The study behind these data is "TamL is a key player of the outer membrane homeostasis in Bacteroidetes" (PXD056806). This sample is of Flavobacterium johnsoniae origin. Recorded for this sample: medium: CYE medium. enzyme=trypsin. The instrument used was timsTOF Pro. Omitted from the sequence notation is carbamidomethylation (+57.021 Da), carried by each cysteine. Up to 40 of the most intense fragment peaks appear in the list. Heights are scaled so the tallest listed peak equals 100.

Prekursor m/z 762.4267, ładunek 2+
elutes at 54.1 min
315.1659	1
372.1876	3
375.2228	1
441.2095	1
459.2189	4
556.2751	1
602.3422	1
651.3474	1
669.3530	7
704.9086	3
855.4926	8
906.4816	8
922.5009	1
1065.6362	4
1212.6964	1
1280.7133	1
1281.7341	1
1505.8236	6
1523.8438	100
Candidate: DKAGSPLPGVNIVEK, 99%
Mods: none
Molecular formula: C67H114N18O22
Monoisotopic mass: 1522.8355 Da
Mass error: +2.2 ppm
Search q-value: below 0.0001
Species: Flavobacterium johnsoniae
Observed mass: 1522.839 Da
Order not fixed by the main ion series: P8-V10, N11-I12, V13-K15
Peaks accounted for: b3 = 315.1659; b4 = 372.1876; y3 = 375.2228; b5-18 = 441.2095; b5 = 459.2189; b6 = 556.2751; y5 = 602.3422; b7-18 = 651.3474; b7 = 669.3530; y14(2+) = 704.9086; y8 = 855.4926; b10 = 922.5009; y10 = 1065.6362; y13 = 1280.7133; precursor = 1523.8438